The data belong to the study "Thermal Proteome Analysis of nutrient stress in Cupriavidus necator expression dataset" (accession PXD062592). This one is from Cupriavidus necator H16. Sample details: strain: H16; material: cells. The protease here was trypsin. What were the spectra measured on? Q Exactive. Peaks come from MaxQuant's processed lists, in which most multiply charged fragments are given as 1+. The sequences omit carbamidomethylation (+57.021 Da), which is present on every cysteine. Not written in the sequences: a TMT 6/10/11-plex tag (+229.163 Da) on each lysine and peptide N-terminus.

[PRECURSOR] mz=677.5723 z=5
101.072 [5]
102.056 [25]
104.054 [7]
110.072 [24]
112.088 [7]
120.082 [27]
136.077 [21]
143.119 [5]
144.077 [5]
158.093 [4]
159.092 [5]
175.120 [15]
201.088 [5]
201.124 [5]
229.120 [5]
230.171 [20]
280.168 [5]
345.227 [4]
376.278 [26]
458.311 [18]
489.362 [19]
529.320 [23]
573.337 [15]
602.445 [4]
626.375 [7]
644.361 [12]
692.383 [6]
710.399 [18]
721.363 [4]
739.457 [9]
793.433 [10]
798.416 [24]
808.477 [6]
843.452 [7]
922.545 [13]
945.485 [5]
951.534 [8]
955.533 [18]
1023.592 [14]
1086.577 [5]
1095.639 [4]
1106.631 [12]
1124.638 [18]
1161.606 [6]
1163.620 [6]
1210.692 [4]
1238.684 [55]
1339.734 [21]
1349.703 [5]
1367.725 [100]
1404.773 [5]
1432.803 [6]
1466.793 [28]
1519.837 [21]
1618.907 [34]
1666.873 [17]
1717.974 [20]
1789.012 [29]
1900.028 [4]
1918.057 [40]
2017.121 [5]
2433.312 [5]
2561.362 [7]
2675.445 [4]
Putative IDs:
#1 DKGYTTNEVEAVVSLRPDQLHDILGR - near certain, 99%
Error: +0.0 ppm | Matched intensity: 75% | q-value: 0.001 | Organism: Cupriavidus necator
Peak annotations: {"175.12": "y1", "345.23": "y3", "458.31": "y4", "573.34": "y5", "710.40": "y6", "951.53": "y8", "1163.62": "y10", "1432.80": "y12", "1519.84": "y13", "1618.91": "y14", "1717.97": "y15", "1789.01": "y16", "1918.06": "y17", "2017.12": "y18", "922.55": "b4", "1023.59": "b5", "1124.64": "b6", "1238.68": "b7", "1367.73": "b8", "1466.79": "b9", "798.42": "b10^2", "1666.87": "b11", "2433.31": "b18", "2561.36": "b19", "158.09": "y1-NH3", "692.38": "y6-H2O", "1106.63": "b6-H2O", "1349.70": "b8-H2O", "1210.69": "a7", "1339.73": "a8", "201.09": "int. EA", "201.12": "int. SL", "229.12": "int. EV", "101.07": "Q immonium", "102.06": "E immonium", "110.07": "H immonium", "112.09": "R-NH3 immonium", "136.08": "Y immonium", "230.17": "whole tag"}